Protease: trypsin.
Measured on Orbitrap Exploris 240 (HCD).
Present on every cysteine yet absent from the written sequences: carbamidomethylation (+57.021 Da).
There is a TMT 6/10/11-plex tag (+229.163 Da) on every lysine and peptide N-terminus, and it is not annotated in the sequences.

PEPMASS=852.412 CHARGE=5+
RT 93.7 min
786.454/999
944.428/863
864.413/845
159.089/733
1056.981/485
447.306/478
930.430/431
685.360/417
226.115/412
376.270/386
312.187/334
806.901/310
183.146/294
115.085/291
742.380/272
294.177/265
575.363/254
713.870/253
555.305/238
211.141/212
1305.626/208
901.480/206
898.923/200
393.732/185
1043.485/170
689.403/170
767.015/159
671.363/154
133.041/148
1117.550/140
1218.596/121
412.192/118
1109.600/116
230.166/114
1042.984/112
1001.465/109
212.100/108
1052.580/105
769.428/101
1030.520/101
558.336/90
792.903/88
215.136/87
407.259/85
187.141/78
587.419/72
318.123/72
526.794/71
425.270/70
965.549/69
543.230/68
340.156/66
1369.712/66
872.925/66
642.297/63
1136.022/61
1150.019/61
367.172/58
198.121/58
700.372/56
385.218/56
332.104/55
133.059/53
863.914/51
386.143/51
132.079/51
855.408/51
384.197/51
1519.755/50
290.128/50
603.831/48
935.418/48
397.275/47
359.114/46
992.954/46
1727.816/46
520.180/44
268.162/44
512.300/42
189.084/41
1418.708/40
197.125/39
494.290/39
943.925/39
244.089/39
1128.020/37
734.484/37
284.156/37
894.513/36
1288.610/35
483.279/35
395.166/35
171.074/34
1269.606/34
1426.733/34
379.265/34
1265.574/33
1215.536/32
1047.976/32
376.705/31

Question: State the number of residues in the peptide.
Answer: The peptide has 32 residues.

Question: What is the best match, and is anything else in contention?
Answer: KFCASGPYGGEDCPQWMVPITISTSEDPNQAK
Conf.: almost certain
Alternatives: none

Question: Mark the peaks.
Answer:
133.041	immonium C(cam)
159.089	immonium W
171.074	internal ST-H2O
183.146	internal PI-CO
187.141	internal IT-CO
189.084	internal ST
197.125	internal VP
198.121	internal PQ-CO
211.141	internal PI
212.100	internal PN
215.136	internal IT
226.115	internal PQ
230.166	whole tag
244.089	internal GGE
290.128	internal WM-CO
294.177	internal PIT-H2O
312.187	internal PIT
318.123	internal WM
332.104	internal SED
340.156	internal PNQ
359.114	internal GGED
376.270	y1
385.218	y5-NH3(2+)
386.143	internal CPQ
393.732	y5(2+)
412.192	internal PQW
425.270	internal PITI
447.306	y2
483.279	b4(2+)
512.300	internal PITIS
526.794	b5(2+)
543.230	internal PQWM
555.305	b6(2+)
558.336	y3-NH3
575.363	y3
587.419	b1
603.831	b7(2+)
642.297	internal PQWMV
685.360	b8(2+)
689.403	y4
713.870	b9(2+)
734.484	b2
742.380	b10(2+)
769.428	y5-NH3
786.454	y5
806.901	b11(2+)
855.408	b12-H2O(2+)
864.413	b12(2+)
894.513	b3
901.480	y6
935.418	b13-H2O(2+)
944.428	b13(2+)
965.549	b4
992.954	b14(2+)
1030.520	y7
1047.976	b15-H2O(2+)
1052.580	b5
1056.981	b15(2+)
1109.600	b6
1117.550	y8
1150.019	b16(2+)
1215.536	b17(2+)
1218.596	y9
1288.610	y10-NH3
1305.626	y10
1369.712	b8
1418.708	y11
1426.733	b9
1519.755	y12
1727.816	b12

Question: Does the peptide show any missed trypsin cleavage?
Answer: Total missed: 1 (after K1).

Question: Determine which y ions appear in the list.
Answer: y1, y2, y3, y4, y5, y6, y7, y8, y9, y10, y11 and y12.

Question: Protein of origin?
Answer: Puromycin-sensitive aminopeptidase (Npepps, Q11011), residues 526 to 557.

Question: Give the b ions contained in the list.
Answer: b1, b2, b3, b4, b5, b6, b7, b8, b9, b10, b11, b12, b13, b14, b15, b16 and b17.